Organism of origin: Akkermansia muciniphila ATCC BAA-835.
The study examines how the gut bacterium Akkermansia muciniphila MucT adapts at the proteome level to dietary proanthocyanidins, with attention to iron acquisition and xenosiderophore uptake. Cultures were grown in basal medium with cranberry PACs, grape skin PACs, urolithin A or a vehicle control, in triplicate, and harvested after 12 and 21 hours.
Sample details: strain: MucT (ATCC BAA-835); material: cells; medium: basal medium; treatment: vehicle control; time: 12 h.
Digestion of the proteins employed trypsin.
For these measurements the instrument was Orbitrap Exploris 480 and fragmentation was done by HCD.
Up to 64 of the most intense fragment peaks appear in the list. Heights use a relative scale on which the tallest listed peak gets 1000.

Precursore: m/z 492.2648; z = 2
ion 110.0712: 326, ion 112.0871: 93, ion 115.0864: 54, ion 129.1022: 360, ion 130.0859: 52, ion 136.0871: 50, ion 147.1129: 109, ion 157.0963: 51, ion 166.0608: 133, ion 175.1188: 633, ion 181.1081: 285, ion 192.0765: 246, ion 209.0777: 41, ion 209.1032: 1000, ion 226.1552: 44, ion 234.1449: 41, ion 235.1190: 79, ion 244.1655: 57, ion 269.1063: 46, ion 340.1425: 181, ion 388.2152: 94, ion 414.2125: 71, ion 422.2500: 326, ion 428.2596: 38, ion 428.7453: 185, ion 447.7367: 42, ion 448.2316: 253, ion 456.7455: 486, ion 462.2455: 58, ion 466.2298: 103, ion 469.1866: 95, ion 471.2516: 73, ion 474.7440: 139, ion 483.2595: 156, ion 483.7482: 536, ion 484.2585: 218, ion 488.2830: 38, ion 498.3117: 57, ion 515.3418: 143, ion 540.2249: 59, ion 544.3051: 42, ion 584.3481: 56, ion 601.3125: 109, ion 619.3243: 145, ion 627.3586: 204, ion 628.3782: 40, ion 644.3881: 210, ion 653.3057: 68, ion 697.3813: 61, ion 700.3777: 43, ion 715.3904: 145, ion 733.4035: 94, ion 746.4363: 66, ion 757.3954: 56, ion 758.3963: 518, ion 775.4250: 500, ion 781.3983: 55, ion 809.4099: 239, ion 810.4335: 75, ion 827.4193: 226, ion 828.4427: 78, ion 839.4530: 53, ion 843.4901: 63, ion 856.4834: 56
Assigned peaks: [(175.1188, "y1 +R"), (515.3418, "y4 +ALR"), (644.3881, "y5 +E"), (775.4250, "y6 +M"), (388.2152, "y6²⁺"), (456.7455, "y7²⁺ +H"), (209.1032, "b2 +AH"), (340.1425, "b3 +M"), (469.1866, "b4 +E"), (540.2249, "b5 +A"), (653.3057, "b6 +L"), (809.4099, "b7 +R"), (498.3117, "y4-NH3"), (627.3586, "y5-NH3"), (758.3963, "y6-NH3"), (447.7367, "y7-H2O²⁺"), (448.2316, "y7-NH3²⁺"), (181.1081, "a2"), (483.2595, "prec-H2O²⁺"), (483.7482, "prec-NH3²⁺"), (269.1063, "internal HM"), (110.0712, "H immonium"), (112.0871, "R-NH3 immonium")]
Leading candidate: AHMEALRR
Estimated confidence: 99%
Modifications: none
Molecular formula: C40H70N16O11S
Precursor error: +2.0 ppm
Share of listed intensity explained: 61%
Backbone bonds with an ion: 7 of 7
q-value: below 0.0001
Species: Akkermansia muciniphila
Observed mass: 982.515 Da
Order taken from the database: none